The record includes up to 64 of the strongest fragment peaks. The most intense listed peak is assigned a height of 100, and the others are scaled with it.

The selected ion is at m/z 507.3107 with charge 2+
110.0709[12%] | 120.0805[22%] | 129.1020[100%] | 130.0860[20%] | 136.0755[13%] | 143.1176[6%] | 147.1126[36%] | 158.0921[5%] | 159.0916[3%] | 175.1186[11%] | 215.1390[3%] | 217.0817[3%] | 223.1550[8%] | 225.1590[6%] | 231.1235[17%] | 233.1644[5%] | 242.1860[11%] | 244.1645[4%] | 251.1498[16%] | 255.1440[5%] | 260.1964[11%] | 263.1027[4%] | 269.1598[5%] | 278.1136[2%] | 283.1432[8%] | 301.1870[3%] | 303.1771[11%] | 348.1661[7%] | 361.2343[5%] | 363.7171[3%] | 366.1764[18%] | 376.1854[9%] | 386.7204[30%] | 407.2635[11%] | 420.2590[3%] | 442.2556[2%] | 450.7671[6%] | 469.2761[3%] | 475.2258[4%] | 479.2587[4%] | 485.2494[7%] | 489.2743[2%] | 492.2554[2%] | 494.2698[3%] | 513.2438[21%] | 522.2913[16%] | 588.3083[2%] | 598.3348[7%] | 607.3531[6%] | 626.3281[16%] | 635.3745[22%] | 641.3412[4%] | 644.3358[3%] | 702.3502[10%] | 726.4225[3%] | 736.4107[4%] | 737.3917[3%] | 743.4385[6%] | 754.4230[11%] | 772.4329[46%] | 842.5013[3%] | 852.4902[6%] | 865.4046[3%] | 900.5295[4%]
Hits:
* LKHLDFLK - 0.98
Mods: none; Theoretical neutral mass: 1012.6070 Da; Error: -0.1 ppm; Explained intensity: 70%; Bond coverage: 7 of 7; Order not fixed by the main ion series: none
Annotation:
129.1020	y1-H2O
772.4329	y6
147.1126	y1
386.7204	y6^2
120.0805	imm(F)
635.3745	y5
513.2438	int. HLDF
130.0860	y1-NH3
366.1764	int. HLD
522.2913	y4
251.1498	int. HL
110.0709	imm(H)
242.1860	b2
407.2635	y3
754.4230	b6
260.1964	y2
376.1854	int. LDF
223.1550	int. HL-CO
607.3531	b5
450.7671	y7^2
225.1590	b2-NH3
361.2343	b3-H2O
263.1027	int. DF
736.4107	b6-H2O
900.5295	y7
737.3917	b6-NH3
494.2698	int. KHLD
442.2556	y7-NH3^2

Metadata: The sample was prepared from Homo sapiens. Sample conditions: clinical group: histologically normal; time: adult; material: spinal cord; extract: SDS-PAGE gel protein fractionation; method: gel fractionation, LTQ Orbitrap Elite; fraction: 02. The sample was digested using trypsin. For these spectra the fragmentation method was HCD.